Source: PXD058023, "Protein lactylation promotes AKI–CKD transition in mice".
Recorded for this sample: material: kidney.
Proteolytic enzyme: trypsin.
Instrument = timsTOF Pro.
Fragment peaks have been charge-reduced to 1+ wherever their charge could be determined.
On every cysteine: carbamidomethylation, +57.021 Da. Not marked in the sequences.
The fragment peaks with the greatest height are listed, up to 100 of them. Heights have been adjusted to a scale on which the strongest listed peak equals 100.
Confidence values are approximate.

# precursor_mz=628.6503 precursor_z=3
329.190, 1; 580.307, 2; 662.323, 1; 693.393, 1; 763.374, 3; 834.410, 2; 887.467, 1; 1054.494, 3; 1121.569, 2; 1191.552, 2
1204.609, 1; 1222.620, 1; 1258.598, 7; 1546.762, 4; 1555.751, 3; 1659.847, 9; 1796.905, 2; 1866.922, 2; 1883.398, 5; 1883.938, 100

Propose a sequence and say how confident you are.
SHIEIIHGYATFADGPR
Match probability: 0.99

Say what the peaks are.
{"y3": 329.190, "b5": 580.307, "y6": 662.323, "b6": 693.393, "y7": 763.374, "y8": 834.410, "b8": 887.467, "y10": 1054.494, "b10": 1121.569, "y11": 1191.552, "b11-H2O": 1204.609, "b11": 1222.620, "y14": 1546.762, "b14": 1555.751, "y15": 1659.847, "y16": 1796.905, "precursor": 1883.938}